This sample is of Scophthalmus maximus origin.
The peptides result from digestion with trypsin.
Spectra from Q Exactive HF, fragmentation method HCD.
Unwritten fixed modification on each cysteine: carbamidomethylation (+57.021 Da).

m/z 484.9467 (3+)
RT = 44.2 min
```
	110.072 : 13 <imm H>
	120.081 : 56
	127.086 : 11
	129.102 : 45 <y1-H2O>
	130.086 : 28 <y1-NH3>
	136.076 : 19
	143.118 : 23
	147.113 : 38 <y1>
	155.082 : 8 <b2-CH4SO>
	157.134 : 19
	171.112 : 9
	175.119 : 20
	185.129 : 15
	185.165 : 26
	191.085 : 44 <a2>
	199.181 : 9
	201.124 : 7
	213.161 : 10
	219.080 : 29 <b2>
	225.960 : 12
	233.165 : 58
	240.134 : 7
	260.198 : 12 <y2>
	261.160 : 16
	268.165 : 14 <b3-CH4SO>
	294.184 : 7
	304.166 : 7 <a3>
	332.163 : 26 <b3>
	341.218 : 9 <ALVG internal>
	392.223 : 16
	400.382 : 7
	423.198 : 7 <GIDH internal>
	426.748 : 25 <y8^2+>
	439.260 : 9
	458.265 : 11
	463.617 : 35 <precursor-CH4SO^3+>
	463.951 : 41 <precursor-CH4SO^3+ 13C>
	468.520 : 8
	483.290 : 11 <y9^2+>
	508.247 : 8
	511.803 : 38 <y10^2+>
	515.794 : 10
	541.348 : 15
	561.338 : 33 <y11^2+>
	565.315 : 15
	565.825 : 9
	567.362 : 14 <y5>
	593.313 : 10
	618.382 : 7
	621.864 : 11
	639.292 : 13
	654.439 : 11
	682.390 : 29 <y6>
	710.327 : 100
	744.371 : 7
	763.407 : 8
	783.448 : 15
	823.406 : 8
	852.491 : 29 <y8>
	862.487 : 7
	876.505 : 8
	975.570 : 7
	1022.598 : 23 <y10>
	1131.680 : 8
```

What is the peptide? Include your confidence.
M[+15.9949]ALVGLGIDHAVLK
Assignment confidence: 99%